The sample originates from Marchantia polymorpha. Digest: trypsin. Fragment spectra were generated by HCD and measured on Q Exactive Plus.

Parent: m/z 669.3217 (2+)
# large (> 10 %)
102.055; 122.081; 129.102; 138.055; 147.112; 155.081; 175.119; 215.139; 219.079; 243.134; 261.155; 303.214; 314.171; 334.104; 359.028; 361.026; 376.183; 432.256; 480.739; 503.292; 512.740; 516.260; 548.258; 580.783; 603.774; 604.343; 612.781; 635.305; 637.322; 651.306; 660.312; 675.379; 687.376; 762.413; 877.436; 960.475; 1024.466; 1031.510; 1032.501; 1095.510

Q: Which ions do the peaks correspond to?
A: 175.119 is y1 +R, 303.214 is y2 +K, 432.256 is y3 +E, 503.292 is y4 +A, 604.343 is y5 +T, 675.379 is y6 +A, 762.413 is y7 +S, 877.436 is y8 +D, 1024.466 is y9 +M[Oxidation], 512.740 is y9²⁺, 1095.510 is y10 +A, 548.258 is y10²⁺, 612.781 is y11²⁺ +E, 243.134 is b2 +LE, 314.171 is b3 +A, 960.475 is y9-CH4SO, 480.739 is y9-CH4SO²⁺, 1031.510 is y10-CH4SO, 516.260 is y10-CH4SO²⁺, 580.783 is y11-CH4SO²⁺, 603.774 is y11-H2O²⁺, 215.139 is a2, 637.322 is prec-CH4SO²⁺, 660.312 is prec-H2O²⁺, 219.079 is int AM[Oxidation], 334.104 is int AM[Oxidation]D, 102.055 is immonium E

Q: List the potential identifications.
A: LEAM[Oxidation]DSATAEKR
Conf.: 99%